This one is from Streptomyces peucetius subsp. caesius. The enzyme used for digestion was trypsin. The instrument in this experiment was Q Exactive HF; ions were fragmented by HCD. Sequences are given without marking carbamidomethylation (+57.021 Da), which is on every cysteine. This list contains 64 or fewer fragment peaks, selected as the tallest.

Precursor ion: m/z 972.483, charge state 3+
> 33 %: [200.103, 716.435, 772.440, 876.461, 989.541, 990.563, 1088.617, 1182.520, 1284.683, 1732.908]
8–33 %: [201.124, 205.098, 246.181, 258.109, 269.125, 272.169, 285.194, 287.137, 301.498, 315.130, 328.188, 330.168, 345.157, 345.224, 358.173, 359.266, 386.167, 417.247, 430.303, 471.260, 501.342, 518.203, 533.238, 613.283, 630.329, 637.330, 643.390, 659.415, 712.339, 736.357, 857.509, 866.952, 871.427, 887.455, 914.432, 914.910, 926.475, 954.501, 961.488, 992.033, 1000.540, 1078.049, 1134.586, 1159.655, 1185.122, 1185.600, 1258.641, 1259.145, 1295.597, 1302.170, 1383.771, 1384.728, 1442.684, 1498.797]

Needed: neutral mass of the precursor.
2914.427 Da, from (m/z − 1.00728) × 3.

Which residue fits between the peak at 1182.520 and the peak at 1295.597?
Taking the difference yields 113.077, in agreement with leucine or isoleucine (L/I), residue mass 113.084.

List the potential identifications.
* TTFKEETETDLFGEQAVLCGGTAALVK - confident

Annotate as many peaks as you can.
246.181 y2, 359.266 y3, 430.303 y4, 501.342 y5, 659.415 y7, 716.435 y8, 876.461 y9, 989.541 y10, 1088.617 y11, 1159.655 y12, 736.357 b6, 1182.520 b10, 1295.597 b11, 1442.684 b12, 914.432 b16 2+, 287.137 internal GGTA, 315.130 internal GEQ, 330.168 internal TDL, 386.167 internal GEQA

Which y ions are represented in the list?
y2, y3, y4, y5, y7, y8, y9, y10, y11 and y12.

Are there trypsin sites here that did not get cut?
Yes, 1: after K4.

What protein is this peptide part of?
Ketol-acid reductoisomerase (NADP(+)) (ilvC, A0ABY6IF96), residues 199 to 225.